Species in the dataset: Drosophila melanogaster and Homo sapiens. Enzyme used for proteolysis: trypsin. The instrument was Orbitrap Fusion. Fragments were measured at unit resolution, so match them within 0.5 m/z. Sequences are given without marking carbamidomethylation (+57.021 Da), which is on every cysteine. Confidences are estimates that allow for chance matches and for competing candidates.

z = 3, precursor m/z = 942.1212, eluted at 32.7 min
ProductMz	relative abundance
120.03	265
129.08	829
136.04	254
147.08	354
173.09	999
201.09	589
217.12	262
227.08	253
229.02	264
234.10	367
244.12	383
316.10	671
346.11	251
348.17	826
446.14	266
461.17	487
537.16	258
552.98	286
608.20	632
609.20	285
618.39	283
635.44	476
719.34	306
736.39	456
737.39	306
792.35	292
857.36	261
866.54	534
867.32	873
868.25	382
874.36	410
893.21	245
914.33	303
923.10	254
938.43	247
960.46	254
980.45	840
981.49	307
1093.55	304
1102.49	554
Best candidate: NDKPGPNSQTTM[Oxidation]VSEEIIMQFLNSK (99%)
Elemental formula: C119H194N32O43S2
Theoretical neutral mass: 2823.3419 Da
Precursor mass error: -0.0 ppm
Share of listed intensity explained: 54%
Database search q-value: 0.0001
Neutral mass: 2823.342 Da
Peak assignments: y1 = 147.08; y2 = 234.10; y3 = 348.17; y4 = 461.17; y5 = 608.20; y6 = 736.39; y7 = 867.32; y8 = 980.45; y9 = 1093.55; y15++ = 893.21; b9 = 938.43; b16++ = 866.54; b17++ = 923.10; y1-H2O = 129.08; y2-NH3 = 217.12; b8-H2O = 792.35; b16-H2O++ = 857.36; immonium F = 120.03; y7 isotope = 868.25; y8 isotope = 981.49